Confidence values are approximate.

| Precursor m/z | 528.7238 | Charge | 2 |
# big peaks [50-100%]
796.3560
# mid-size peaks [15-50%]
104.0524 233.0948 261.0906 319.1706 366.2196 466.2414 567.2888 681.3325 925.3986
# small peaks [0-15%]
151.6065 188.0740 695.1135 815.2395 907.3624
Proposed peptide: MEGAYESNR
Assignment confidence: good
Other possibilities: nothing close
Elemental formula: C42H65N13O17S; Theoretical neutral mass: 1055.4342 Da; Precursor error: -1.1 ppm; Matched intensity: 60%; Bonds covered: 2 of 8; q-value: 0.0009; Protein match: Uncharacterized protein (CPZ25_011635, A0A2A5TAC2); Organism: Eubacterium maltosivorans; Measured neutral mass: 1055.433 Da; Residues whose order the peaks leave open: G3-R9
Assignments: 104.0524 -> imm M, 233.0948 -> a2, 261.0906 -> b2, 796.3560 -> y7, 925.3986 -> y8

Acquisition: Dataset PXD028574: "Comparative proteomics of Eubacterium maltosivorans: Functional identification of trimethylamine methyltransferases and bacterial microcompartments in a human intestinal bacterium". The specimen is from Eubacterium maltosivorans. Experimental condition: material: cells; medium: basal medium with 2.5 g/L peptone and 2.5 g/L yeast extract; treatment: carnitine; dose: 20 mM; time: late exponential phase. Peptides were generated by digestion with trypsin. Spectra were recorded on Orbitrap Exploris 480 using HCD fragmentation.